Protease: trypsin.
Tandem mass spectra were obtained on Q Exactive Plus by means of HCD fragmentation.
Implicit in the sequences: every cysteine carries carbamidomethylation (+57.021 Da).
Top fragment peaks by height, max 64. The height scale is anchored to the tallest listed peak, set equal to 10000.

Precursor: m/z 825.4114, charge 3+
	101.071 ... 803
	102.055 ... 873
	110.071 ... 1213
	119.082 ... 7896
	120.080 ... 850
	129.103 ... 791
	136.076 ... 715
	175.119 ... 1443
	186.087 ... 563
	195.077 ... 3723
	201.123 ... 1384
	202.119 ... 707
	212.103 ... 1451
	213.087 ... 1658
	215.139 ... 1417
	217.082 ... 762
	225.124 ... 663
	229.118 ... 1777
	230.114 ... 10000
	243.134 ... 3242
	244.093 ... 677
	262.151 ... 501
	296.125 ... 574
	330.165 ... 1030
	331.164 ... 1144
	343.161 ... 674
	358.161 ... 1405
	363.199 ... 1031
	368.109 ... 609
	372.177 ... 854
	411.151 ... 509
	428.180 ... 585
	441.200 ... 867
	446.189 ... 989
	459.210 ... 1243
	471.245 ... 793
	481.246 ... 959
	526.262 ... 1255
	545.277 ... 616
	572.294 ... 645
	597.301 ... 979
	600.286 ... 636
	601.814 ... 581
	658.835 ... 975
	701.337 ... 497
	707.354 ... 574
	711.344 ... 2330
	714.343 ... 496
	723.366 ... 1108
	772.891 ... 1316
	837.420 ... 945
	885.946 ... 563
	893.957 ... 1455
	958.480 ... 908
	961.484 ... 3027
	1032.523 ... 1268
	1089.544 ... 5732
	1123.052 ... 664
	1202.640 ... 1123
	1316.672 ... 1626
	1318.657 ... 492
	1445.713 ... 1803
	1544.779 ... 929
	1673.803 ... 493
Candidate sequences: unidentified
Measured neutral mass: 2473.212 Da